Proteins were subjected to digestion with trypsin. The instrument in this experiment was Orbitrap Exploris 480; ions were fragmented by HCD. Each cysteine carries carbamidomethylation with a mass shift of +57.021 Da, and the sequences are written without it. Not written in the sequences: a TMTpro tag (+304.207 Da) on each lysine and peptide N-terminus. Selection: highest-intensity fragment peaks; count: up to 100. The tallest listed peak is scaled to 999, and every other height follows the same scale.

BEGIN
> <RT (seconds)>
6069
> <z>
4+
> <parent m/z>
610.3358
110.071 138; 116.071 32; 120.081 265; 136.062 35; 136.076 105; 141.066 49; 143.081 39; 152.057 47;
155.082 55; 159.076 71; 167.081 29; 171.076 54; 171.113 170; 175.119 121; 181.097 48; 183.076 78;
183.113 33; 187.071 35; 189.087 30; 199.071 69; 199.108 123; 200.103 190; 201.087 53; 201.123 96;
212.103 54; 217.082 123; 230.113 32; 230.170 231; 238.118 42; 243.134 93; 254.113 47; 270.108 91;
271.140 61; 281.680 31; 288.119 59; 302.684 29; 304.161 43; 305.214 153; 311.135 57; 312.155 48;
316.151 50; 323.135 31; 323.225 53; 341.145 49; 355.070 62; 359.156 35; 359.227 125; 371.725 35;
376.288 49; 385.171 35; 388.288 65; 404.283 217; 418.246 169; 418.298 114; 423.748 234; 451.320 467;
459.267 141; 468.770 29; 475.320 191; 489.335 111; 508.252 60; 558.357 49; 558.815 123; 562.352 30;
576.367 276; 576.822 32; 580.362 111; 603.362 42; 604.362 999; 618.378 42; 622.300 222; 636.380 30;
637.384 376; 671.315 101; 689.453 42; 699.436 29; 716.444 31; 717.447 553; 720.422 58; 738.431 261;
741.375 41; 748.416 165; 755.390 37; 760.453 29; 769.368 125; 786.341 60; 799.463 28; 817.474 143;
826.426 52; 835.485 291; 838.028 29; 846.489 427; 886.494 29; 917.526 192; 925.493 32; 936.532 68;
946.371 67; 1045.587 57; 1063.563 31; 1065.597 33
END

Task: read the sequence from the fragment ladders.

With m/z 610.3358 and charge 4+, the precursor has a neutral mass of 2437.314 Da.

Reading the y ions from the C-terminus, with water plus a proton (19.018) as the start:
y1 451.320: +432.302 = K(+304.21)
y2 580.362: +129.042 = E
y3 637.384: +57.022 = G
y4 738.431: +101.047 = T
y5 835.485: +97.054 = P
y6 936.532: +101.047 = T
Remainder from the last y ion to MH+: 1501.79 = residues not identified by this step

b ladder as read from the N-terminus, with a proton (1.007) as the base:
b1 404.283: +403.276 = V with the terminal +304.21
b2 475.320: +71.037 = A
b3 604.362: +129.042 = E
b4 717.447: +113.085 = L/I
b5 846.489: +129.042 = E
b6 917.526: +71.037 = A
b7 1045.587: +128.061 = Q

From b 1045.587, y 936.532 and the neutral mass: 457.21 = residues not identified by this step

So far the sequence reads VAELEAQ{457.21}TPTGEK, with masses in place of the unread parts. I and L are not distinguished.

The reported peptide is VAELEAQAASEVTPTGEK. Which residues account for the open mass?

457.21: AASEV, 457.217 by calculation
The whole peptide comes to 2437.320 Da, against 2437.314 measured.

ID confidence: high
Ions assigned:
451.320: y(1)
580.362: y(2)
637.384: y(3)
738.431: y(4)
835.485: y(5)
418.246: y(5)^2+
936.532: y(6)
468.770: y(6)^2+
404.283: b(1)
475.320: b(2)
604.362: b(3)
717.447: b(4)
846.489: b(5)
917.526: b(6)
1045.587: b(7)
562.352: y(2)-H2O
281.680: y(2)-H2O^2+
720.422: y(4)-H2O
817.474: y(5)-H2O
699.436: b(4)-H2O
376.288: a(1)
576.367: a(3)
689.453: a(4)
141.066: int AS-H2O
143.081: int AA
159.076: int AS
171.113: int TP-CO
181.097: int TP-H2O
183.076: int AE-H2O
183.113: int VT-H2O
187.071: int GE
189.087: int SE-CO
199.071: int SE-H2O
199.108: int TP
200.103: int AQ
201.087: int AE
201.123: int VT
212.103: int AAS-H2O
217.082: int SE
230.113: int AAS
243.134: int EL
270.108: int ASE-H2O
271.140: int AQA
288.119: int ASE
316.151: int SEV
359.156: int AASE
385.171: int PTGE
305.214: intact tag